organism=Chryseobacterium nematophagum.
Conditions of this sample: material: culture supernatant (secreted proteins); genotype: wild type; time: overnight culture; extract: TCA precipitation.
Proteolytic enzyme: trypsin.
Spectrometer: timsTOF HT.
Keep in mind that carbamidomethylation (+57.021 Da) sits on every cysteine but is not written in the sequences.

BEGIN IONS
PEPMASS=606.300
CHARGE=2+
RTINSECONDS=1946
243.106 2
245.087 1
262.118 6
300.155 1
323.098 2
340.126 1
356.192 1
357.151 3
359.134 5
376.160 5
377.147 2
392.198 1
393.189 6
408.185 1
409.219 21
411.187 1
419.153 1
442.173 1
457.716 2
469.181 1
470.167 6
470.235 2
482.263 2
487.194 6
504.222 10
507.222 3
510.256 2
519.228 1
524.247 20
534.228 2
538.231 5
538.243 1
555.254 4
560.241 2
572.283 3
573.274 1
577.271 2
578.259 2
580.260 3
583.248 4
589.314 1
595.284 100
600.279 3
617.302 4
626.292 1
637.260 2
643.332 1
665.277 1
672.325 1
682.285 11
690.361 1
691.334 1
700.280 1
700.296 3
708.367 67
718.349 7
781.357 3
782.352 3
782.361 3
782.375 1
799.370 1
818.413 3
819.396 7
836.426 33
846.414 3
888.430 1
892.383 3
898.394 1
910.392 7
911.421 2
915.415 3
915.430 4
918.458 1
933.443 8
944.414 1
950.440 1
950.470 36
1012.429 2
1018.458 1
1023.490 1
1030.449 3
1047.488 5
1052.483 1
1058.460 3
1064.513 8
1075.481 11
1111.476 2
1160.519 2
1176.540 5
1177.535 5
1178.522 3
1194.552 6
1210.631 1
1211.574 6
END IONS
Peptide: FNNQIADFSR
Confidence in the match: confident, 99%
PTMs: none
Elemental formula: C53H78N16O17
Explained intensity: 69%
Bonds covered: 8 of 9
Precursor neutral mass: 1210.585 Da
Ions assigned: 595.28 y5 | 708.37 y6 | 950.47 y8 | 836.43 y7 | 409.22 y3 | 524.25 y4 | 504.22 b4 | 933.44 y8-NH3 | 1064.51 y9 | 819.40 y7-NH3 | 487.19 b4-NH3 | 262.12 b2 | 1211.57 parent | 376.16 b3 | 1047.49 y9-NH3 | 359.13 b3-NH3 | 617.30 b5 | 507.22 y4-NH3 | 357.15 internal NNQ | 600.28 b5-NH3 | 818.41 y7-H2O | 470.24 internal NNQI | 578.26 y5-NH3 | 577.27 y5-H2O | 691.33 y6-NH3 | 950.44 b8 | 300.16 internal IAD | 356.19 internal NQI | 589.31 a5 | 690.36 y6-H2O